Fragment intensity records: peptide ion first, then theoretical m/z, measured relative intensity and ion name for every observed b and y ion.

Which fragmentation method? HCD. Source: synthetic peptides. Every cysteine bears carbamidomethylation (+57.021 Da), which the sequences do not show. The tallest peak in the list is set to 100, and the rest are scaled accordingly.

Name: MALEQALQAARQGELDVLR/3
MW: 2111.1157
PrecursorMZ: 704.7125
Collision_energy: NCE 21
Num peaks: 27
203.085 61 b2
316.169 33 b3
445.212 28 b4
502.298 11 y4
543.307 28 y9²⁺
573.270 17 b5
578.825 28 y10²⁺
592.316 22 b11²⁺
614.344 39 y11²⁺
615.382 17 y5
644.307 17 b6
656.346 11 b12²⁺
678.373 50 y12²⁺
684.856 11 b13²⁺
734.915 67 y13²⁺
744.425 6 y6
749.378 17 b14²⁺
757.391 11 b7
770.434 78 y14²⁺
801.446 11 y7
805.920 6 b15²⁺
834.463 100 y15²⁺
885.450 6 b8
898.984 100 y16²⁺
929.505 11 y8
955.526 78 y17²⁺
991.045 28 y18²⁺

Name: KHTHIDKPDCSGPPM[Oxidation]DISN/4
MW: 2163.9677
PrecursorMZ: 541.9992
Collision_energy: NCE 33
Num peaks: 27
133.061 91 y1
220.093 100 y2
252.638 2 b4²⁺
266.161 9 b2
309.180 3 b5²⁺
333.177 1 y3
358.189 1 b9³⁺
366.693 3 b6²⁺
367.209 4 b3
448.204 1 y4
459.551 34 b12³⁺
491.902 61 b13³⁺
504.268 4 b4
524.253 15 b14³⁺
536.780 4 b9²⁺
573.264 6 b15³⁺
611.607 14 b16³⁺
616.796 2 b10²⁺
617.352 4 b5
660.312 2 b11²⁺
678.312 2 b18³⁺
688.822 45 b12²⁺
732.379 6 b6
737.349 19 b13²⁺
785.875 2 b14²⁺
859.393 5 b15²⁺
916.906 19 b16²⁺

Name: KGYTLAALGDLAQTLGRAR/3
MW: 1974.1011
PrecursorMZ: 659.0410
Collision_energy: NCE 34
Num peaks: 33
175.119 23 y1
186.124 12 b2
246.156 6 y2
286.685 1 y5²⁺
337.209 2 y6²⁺
349.187 16 b3
401.238 2 y7²⁺
409.742 1 b8²⁺
436.757 4 y8²⁺
450.235 8 b4
459.279 3 y4
493.299 81 y9²⁺
550.812 5 y10²⁺
563.319 8 b5
572.363 4 y5
579.323 23 y11²⁺
634.356 7 b6
635.865 28 y12²⁺
671.383 56 y13²⁺
673.410 5 y6
705.393 7 b7
706.902 100 y14²⁺
763.444 59 y15²⁺
801.469 4 y7
813.968 62 y16²⁺
818.477 4 b8
872.506 4 y8
895.500 31 y17²⁺
924.010 89 y18²⁺
985.590 4 y9
990.525 8 b10
1157.639 3 y11
1174.647 1 b12